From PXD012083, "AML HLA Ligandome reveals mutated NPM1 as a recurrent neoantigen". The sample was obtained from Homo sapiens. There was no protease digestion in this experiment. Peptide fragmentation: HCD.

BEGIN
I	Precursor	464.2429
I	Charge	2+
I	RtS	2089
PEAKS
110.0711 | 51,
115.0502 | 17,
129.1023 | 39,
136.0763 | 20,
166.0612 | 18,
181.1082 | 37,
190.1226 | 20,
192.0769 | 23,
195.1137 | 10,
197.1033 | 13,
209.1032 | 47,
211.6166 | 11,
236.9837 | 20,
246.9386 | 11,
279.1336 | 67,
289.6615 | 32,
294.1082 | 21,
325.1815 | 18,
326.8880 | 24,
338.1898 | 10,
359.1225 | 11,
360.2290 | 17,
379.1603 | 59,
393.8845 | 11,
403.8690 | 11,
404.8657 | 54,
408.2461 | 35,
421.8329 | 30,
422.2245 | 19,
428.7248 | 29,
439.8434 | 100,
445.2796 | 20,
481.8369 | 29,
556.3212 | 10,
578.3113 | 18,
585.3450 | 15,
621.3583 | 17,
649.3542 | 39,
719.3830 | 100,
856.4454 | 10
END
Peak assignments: 279.1336 (y2) | 719.3830 (y6) | 856.4454 (y7) | 428.7248 (y7 2+) | 209.1032 (b2) | 422.2245 (b4) | 211.6166 (b4 2+) | 649.3542 (b6) | 325.1815 (b6 2+) | 181.1082 (a2) | 621.3583 (a6) | 110.0711 (imm. H) | 136.0763 (imm. Y)
Best match: AHGRINPY
Conf.: probable
Modified residues: none; Elemental formula: C41H62N14O11; Monoisotopic mass: 926.4722 Da; Precursor error: -1.1 ppm; Intensity explained: 41%; Cleavages seen: 4 of 7; Source protein: Large ribosomal subunit protein uL22 (RPL17, P18621); Residues: 132-139; Order not fixed by the main ion series: G3-R4, I5-N6, P7-Y8